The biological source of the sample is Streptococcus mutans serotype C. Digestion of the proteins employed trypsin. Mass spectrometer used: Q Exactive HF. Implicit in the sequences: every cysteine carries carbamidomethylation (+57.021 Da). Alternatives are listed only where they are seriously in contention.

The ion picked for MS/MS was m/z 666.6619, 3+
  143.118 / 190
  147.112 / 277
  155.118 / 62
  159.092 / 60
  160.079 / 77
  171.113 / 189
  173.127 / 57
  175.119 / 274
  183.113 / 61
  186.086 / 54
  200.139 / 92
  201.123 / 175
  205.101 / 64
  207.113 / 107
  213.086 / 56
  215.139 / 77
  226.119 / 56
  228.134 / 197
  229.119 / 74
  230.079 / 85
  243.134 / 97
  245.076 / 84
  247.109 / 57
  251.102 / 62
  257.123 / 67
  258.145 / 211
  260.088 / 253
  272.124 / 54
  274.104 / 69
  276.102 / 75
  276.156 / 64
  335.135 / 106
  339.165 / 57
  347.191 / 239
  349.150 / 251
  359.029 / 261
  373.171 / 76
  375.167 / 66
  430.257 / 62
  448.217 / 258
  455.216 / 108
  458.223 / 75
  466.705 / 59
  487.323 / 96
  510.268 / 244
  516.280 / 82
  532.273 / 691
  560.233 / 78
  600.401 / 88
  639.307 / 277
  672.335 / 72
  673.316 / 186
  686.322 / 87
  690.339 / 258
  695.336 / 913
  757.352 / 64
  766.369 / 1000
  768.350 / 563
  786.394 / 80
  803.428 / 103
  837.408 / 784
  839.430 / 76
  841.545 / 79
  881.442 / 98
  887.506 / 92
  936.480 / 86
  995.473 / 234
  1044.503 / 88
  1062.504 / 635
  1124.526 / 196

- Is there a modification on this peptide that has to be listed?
  No modifications to list.

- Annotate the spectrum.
  147.112 (y1+ +K) | 276.156 (y2+ +E) | 347.191 (y3+ +A) | 532.273 (y5+ +GQ) | 695.336 (y6+ +Y) | 766.369 (y7+ +A) | 837.408 (y8+ +A) | 936.480 (y9+ +V) | 171.113 (b2+ +IG) | 448.217 (b4+ +YN) | 690.339 (b6+ +LE) | 803.428 (b7+ +L) | 1062.504 (b10+ +SGD) | 258.145 (y2-H2O+) | 458.223 (y4-NH3+) | 339.165 (y6-H2O++) | 672.335 (b6-H2O+) | 673.316 (b6-NH3+) | 786.394 (b7-NH3+) | 1044.503 (b10-H2O+) | 143.118 (a2+) | 173.127 (int LS-CO) | 183.113 (int LS-H2O) | 186.086 (int GQ) | 200.139 (int NL-CO) | 201.123 (int LS) | 215.139 (int LE-CO) | 228.134 (int NL) | 243.134 (int LE) | 257.123 (int GQA) | 260.088 (int SGD) | 272.124 (int GDV) | 335.135 (int GYN) | 349.150 (int YGQ) | 373.171 (int LSGD)

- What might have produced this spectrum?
  IGYNLELSGDVAAYGQAEK (confidence 90%)

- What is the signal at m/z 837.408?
  That's y8+ at m/z 837.408, in other words the last 8 residues (AAYGQAEK), charge 1+.